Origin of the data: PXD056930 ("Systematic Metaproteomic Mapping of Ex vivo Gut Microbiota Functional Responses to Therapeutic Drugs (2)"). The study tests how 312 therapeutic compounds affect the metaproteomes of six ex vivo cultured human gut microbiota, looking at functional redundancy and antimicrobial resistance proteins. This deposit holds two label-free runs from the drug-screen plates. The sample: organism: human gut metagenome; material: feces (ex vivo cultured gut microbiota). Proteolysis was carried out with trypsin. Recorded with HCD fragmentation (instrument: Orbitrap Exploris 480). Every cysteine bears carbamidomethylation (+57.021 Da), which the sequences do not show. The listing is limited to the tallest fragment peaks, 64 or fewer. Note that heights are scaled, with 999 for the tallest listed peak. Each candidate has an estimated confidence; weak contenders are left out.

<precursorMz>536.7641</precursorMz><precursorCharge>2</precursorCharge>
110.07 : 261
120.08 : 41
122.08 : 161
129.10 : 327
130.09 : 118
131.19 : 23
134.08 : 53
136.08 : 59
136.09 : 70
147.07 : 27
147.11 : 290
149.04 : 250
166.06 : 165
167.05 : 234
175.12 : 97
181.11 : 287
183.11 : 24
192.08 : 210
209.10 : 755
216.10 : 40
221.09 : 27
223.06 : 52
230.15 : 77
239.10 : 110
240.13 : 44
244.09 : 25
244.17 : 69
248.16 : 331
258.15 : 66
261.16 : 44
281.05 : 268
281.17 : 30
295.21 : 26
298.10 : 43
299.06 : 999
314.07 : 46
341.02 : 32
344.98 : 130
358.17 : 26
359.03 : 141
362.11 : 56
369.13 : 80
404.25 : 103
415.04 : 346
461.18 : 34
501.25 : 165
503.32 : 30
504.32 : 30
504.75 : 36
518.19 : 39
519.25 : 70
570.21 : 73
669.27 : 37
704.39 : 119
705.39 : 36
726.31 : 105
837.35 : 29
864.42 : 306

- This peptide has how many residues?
  The peptide has 10 residues.

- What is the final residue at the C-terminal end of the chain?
  That is lysine (K).

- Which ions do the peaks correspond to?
  147.11: y_1 +K
248.16: y_2 +T
404.25: y_4 +GV
503.32: y_5 +V
704.39: y_7 +SN
864.42: y_8 +C
501.25: y_9^2 +H
209.10: b_2 +AH
369.13: b_3 +C
570.21: b_5 +SN
669.27: b_6 +V
726.31: b_7 +G
129.10: y_1-H2O
130.09: y_1-NH3
230.15: y_2-H2O
181.11: a_2
240.13: int(GVT-H2O)
258.15: int(GVT)
298.10: int(HC)
358.17: int(SNVG)
362.11: int(CSN)
461.18: int(CSNV)
110.07: imm(H)

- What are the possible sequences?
  * AHCSNVGVTK, firm

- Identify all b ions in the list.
  b2, b3, b5, b6 and b7.

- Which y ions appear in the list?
  y1, y2, y4, y5, y7, y8 and y9.